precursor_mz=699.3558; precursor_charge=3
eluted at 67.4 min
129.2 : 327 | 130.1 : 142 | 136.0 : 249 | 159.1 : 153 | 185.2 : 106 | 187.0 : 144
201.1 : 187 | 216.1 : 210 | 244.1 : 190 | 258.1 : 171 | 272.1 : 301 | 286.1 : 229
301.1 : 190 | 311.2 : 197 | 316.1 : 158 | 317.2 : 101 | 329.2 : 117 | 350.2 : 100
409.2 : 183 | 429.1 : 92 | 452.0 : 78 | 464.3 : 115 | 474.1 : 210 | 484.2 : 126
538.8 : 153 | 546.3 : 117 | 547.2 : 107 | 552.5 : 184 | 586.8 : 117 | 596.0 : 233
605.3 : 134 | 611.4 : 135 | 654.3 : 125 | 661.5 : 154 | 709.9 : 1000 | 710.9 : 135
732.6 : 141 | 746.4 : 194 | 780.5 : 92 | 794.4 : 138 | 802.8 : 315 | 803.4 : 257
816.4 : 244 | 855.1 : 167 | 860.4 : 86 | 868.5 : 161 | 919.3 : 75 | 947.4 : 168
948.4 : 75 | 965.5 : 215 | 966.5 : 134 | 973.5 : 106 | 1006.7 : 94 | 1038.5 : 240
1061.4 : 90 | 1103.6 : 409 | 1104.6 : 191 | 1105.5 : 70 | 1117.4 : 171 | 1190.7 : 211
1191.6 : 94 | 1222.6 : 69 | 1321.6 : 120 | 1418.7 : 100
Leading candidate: AGSLYWPMSPFLSLHHPR 99%
Elemental formula: C99H142N26O23S; Calculated monoisotopic mass: 2095.0462 Da; Precursor error: -0.3 ppm; Measured neutral mass: 2095.046 Da
Fragment ions:
129.2 : 327 (b2) | 130.1 : 142 (unknown) | 136.0 : 249 (imm. Y) | 159.1 : 153 (imm. W) | 185.2 : 106 (unknown) | 187.0 : 144 (unknown)
201.1 : 187 (unknown) | 216.1 : 210 (b3) | 244.1 : 190 (unknown) | 258.1 : 171 (unknown) | 272.1 : 301 (y2) | 286.1 : 229 (unknown)
301.1 : 190 (a4) | 311.2 : 197 (b4-18) | 316.1 : 158 (unknown) | 317.2 : 101 (unknown) | 329.2 : 117 (b4) | 350.2 : 100 (unknown)
409.2 : 183 (y3) | 429.1 : 92 (unknown) | 452.0 : 78 (unknown) | 464.3 : 115 (unknown) | 474.1 : 210 (unknown) | 484.2 : 126 (unknown)
538.8 : 153 (unknown) | 546.3 : 117 (y4) | 547.2 : 107 (unknown) | 552.5 : 184 (y9^2+) | 586.8 : 117 (y10-18^2+) | 596.0 : 233 (y10^2+)
605.3 : 134 (unknown) | 611.4 : 135 (unknown) | 654.3 : 125 (unknown) | 661.5 : 154 (y11^2+) | 709.9 : 1000 (y12^2+) | 710.9 : 135 (unknown)
732.6 : 141 (unknown) | 746.4 : 194 (y6) | 780.5 : 92 (unknown) | 794.4 : 138 (unknown) | 802.8 : 315 (y13^2+) | 803.4 : 257 (unknown)
816.4 : 244 (unknown) | 855.1 : 167 (unknown) | 860.4 : 86 (unknown) | 868.5 : 161 (unknown) | 919.3 : 75 (unknown) | 947.4 : 168 (unknown)
948.4 : 75 (unknown) | 965.5 : 215 (unknown) | 966.5 : 134 (unknown) | 973.5 : 106 (unknown) | 1006.7 : 94 (unknown) | 1038.5 : 240 (unknown)
1061.4 : 90 (unknown) | 1103.6 : 409 (y9) | 1104.6 : 191 (y9 13C) | 1105.5 : 70 (unknown) | 1117.4 : 171 (unknown) | 1190.7 : 211 (y10)
1191.6 : 94 (y10 13C) | 1222.6 : 69 (unknown) | 1321.6 : 120 (y11) | 1418.7 : 100 (y12)

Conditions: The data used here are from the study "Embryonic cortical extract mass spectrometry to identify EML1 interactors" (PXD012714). The sample is from Mus musculus. Strep-Tactin pull-down of Strep-YFP or Strep-YFP-EML1 bait from 293F cells, incubated with E13.5 mouse cortex lysate. On-bead trypsin/LysC digestion and C18 StageTip desalting. 50 cm C18 nanoLC on an Orbitrap Fusion with HCD fragmentation and ion trap MS2. Recorded for this sample: strain: Swiss; material: embryonic cerebral cortex lysate; time: embryonic day 13.5; extract: Strep-Tactin pull-down, on-bead tryptic digest. The digesting enzyme was trypsin. The peptide ions were fragmented by HCD; the mass spectrometer was Orbitrap Fusion. Low-resolution MS/MS; allow 0.5 m/z on fragment masses.